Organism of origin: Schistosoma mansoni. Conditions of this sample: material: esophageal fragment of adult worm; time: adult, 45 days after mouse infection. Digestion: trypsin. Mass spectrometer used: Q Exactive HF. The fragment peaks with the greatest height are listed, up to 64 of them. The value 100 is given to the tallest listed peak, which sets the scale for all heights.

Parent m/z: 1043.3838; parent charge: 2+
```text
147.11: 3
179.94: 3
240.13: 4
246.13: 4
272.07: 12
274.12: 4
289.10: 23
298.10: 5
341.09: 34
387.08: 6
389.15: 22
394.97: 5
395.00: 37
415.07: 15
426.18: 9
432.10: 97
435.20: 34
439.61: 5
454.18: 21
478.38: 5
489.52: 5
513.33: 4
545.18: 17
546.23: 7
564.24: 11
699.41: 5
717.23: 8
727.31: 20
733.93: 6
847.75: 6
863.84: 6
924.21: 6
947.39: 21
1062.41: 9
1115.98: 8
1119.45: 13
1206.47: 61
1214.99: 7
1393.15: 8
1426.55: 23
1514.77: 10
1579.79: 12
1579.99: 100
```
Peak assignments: y1 = 147.11, y3 = 435.20, y4 = 564.24, y5 = 727.31, y7 = 947.39, y8 = 1062.41, y9 = 1119.45, y10 = 1206.47, y12 = 1426.55, b2 = 272.07, b3 = 432.10, b4 = 545.18, b6 = 717.23, y4-H2O = 546.23, b3-NH3 = 415.07, C[Carbamidomethyl]L-CO internal = 246.13, C[Carbamidomethyl]L internal = 274.12, C[Carbamidomethyl]Q internal = 289.10, C[Carbamidomethyl]LD internal = 389.15
Assignment: C[Carbamidomethyl]Q[Ammonia-loss]C[Carbamidomethyl]LDGYSGDGYYEC[Carbamidomethyl]QK
Reliability: 75%
Neutral mass: 2084.753 Da